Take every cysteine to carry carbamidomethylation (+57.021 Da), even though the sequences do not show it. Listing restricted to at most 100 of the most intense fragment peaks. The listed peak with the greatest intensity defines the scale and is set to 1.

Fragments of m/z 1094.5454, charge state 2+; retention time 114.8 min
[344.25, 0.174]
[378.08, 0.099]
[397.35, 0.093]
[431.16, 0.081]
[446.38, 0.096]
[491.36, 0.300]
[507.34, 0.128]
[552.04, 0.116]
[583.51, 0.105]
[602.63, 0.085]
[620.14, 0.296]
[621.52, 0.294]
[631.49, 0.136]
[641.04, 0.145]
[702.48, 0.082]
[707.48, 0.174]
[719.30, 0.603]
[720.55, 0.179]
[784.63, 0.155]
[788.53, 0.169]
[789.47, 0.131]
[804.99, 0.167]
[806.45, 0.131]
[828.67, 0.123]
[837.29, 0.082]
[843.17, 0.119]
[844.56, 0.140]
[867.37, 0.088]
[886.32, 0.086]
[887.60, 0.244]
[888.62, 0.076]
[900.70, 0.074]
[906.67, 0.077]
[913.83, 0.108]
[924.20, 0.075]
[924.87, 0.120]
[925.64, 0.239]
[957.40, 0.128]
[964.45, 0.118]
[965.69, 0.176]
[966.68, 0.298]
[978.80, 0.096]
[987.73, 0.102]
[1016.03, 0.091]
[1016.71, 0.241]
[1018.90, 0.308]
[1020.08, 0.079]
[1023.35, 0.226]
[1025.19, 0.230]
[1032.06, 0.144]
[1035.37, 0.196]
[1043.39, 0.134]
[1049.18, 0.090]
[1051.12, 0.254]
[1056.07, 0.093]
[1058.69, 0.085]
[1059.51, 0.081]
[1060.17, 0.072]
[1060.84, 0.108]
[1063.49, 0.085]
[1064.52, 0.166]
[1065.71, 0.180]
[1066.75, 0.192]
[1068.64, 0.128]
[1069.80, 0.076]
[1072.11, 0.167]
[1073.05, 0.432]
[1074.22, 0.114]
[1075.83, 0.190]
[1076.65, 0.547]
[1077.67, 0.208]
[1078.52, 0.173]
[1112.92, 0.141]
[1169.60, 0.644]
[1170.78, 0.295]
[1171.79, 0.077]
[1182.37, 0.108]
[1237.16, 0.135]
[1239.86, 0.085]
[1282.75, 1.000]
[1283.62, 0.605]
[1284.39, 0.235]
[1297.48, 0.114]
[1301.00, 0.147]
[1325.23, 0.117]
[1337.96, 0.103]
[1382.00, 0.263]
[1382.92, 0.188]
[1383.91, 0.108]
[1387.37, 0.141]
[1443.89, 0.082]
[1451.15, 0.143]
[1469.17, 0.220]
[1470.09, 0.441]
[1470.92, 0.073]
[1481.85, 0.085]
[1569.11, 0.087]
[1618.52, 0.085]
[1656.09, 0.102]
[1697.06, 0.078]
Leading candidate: (+43.01)-ATFEEVSVLGFEEFDKAVK
Confidence in the match: fair, 75%
Peak assignments: 621.52 (b5); 702.48 (b6-H2O); 707.48 (y6); 720.55 (b6); 784.63 (y14^2+); 906.67 (b8); 913.83 (y16^2+); 965.69 (y8); 1058.69 (b10-H2O); 1076.65 (b10); 1077.67 (b10 isotope); 1112.92 (y9); 1169.60 (y10); 1170.78 (y10 isotope); 1282.75 (y11); 1283.62 (y11 isotope); 1382.00 (y12); 1382.92 (y12 isotope); 1481.85 (b13); 1697.06 (y15)

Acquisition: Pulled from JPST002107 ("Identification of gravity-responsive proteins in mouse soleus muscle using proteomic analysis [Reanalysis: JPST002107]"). Organism: Mus musculus. Proteins were subjected to digestion with trypsin. Mass spectrometer: LTQ Orbitrap Elite. Fragmentation method: CID. Expect fragment mass errors of up to 0.5 m/z.